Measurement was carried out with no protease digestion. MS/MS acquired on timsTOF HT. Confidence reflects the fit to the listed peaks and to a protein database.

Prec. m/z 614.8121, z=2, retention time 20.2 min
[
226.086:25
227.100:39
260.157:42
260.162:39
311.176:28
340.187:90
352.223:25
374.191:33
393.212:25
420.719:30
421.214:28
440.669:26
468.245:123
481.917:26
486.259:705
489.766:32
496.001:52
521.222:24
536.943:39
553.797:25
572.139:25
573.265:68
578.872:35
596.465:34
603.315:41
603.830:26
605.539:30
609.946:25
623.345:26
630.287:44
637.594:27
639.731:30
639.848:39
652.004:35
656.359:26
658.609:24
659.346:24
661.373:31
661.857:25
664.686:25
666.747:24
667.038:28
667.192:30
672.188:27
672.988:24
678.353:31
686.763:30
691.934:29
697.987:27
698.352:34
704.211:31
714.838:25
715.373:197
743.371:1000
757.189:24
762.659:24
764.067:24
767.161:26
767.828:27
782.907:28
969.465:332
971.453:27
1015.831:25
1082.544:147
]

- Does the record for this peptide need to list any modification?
  No, none.

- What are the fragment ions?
  y2 +LQ 260.162 | y4 +PE 486.259 | y6 +GI 656.359 | b5 573.265 | b6 +G 630.287 | b7 +I 743.371 | b8^2 +P 420.719 | b9 +E 969.465 | b10 +L 1082.544 | y4-18 468.245 | a7 715.373 | IPE internal 340.187

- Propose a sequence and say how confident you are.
  SERAEGIPELQ - confident

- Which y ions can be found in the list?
  y2, y4 and y6.

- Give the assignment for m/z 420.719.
  Assignment for m/z 420.719: b8^2, i.e. the first 8 residues (SERAEGIP), charge 2+.

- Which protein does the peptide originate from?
  G protein-regulated inducer of neurite outgrowth 1 (Gprin1, Q3UNH4), residues 528 to 538.